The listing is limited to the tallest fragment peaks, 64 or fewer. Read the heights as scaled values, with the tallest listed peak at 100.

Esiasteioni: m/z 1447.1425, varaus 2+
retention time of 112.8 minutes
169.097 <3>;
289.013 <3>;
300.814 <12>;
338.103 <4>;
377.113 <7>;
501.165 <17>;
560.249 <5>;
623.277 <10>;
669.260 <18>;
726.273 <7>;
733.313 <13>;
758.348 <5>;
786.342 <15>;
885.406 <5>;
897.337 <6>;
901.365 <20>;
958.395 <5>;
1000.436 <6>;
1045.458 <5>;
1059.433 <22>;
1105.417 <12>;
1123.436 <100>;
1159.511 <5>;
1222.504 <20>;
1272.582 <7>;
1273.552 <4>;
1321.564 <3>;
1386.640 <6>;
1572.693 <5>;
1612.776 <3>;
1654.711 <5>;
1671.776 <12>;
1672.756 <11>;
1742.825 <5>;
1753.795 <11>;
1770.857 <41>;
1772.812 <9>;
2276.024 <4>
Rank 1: TC[+57.0215]DIKDPSQNINWVVPEGGGGPAYN[+0.9840]GM[+15.9949] 95%
Modified residues: carbamidomethylation on C2, deamidation on N25 and oxidation on M27
Cleavages seen: 15 of 26
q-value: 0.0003
Source protein: Electron transfer flavoprotein-ubiquinone oxidoreductase, mitochondrial (Etfdh, Q6UPE1)
Location: 590-616
Species: Rattus norvegicus
Observed mass: 2892.270 Da
Order not fixed by the main ion series: T1-D3, I4-K5, P7-Q9, P16-E17, P22-A23, N25-M27
Ion assignments:
| m/z | ion |
|---|---|
| 169.097 | int. PA |
| 338.103 | y3 |
| 377.113 | b3 |
| 501.165 | y4 |
| 669.260 | y6 |
| 726.273 | y7 |
| 733.313 | b6 |
| 897.337 | y10 |
| 1045.458 | b9 |
| 1059.433 | y12-CH4SO |
| 1105.417 | y12-H2O |
| 1123.436 | y12 |
| 1159.511 | b10 |
| 1222.504 | y13 |
| 1272.582 | b11 |
| 1321.564 | y14 |
| 1386.640 | b12 |
| 1572.693 | b13 |
| 1671.776 | b14 |
| 1753.795 | b15-NH3 |
| 1770.857 | b15 |
| 2276.024 | y22 |

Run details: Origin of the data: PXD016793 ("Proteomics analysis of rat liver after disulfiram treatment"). Sample source (organism): Rattus norvegicus. Recorded for this sample: strain: Sprague-Dawley; material: liver; treatment: none (standard diet alone); dose: 0 mg/kg body weight; medium: standard diet; time: 12 weeks. Protein digestion was performed with trypsin. Spectra were recorded on Q Exactive using HCD fragmentation.